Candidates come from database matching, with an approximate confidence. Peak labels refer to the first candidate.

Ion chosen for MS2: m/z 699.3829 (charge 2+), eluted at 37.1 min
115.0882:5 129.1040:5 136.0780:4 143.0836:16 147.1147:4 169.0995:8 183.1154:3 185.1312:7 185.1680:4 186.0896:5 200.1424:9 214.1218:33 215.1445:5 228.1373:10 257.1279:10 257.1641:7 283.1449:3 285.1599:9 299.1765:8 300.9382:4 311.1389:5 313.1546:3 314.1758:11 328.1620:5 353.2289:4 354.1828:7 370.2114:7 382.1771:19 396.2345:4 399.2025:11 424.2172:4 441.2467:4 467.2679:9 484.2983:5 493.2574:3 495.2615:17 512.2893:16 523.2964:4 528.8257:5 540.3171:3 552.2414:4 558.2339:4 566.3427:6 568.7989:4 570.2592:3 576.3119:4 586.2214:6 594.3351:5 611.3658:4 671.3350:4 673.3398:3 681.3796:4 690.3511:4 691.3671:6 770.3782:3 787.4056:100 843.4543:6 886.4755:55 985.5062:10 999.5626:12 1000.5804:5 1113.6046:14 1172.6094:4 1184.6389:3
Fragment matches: 115.0882 a2, 129.1040 y1-H2O, 143.0836 b2, 147.1147 y1, 186.0896 int. AN, 200.1424 y2-H2O, 214.1218 b3, 228.1373 int. NI, 257.1279 int. AAN, 257.1641 a4, 285.1599 b4, 299.1765 int. ANI, 370.2114 int. AANI, 382.1771 b5-NH3, 399.2025 b5, 484.2983 a6, 495.2615 b6-NH3, 512.2893 b6, 570.2592 int. PNT[Formyl]TGA, 576.3119 y6, 594.3351 b7-NH3, 611.3658 b7, 690.3511 y7, 770.3782 y8-NH3, 787.4056 y8, 886.4755 y9, 999.5626 y10, 1113.6046 y11, 1184.6389 y12
Sequence: AAAANIVPNT[Formyl]TGAAK
Estimated confidence: 45%
Alternatives: AAAANIVPNTT[Formyl]GAAK (40%); other (15%)
Too few site-determining ions to place the modification firmly.

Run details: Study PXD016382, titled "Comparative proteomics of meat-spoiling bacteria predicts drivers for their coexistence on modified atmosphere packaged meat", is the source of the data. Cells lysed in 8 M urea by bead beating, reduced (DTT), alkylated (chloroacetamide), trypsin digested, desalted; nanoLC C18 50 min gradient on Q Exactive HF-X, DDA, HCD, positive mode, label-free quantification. Sample details: material: bacterial cells; medium: meat simulation medium; time: exponential growth phase. Proteins were digested with trypsin. Acquisition details: instrument Q Exactive HF-X, fragmentation HCD.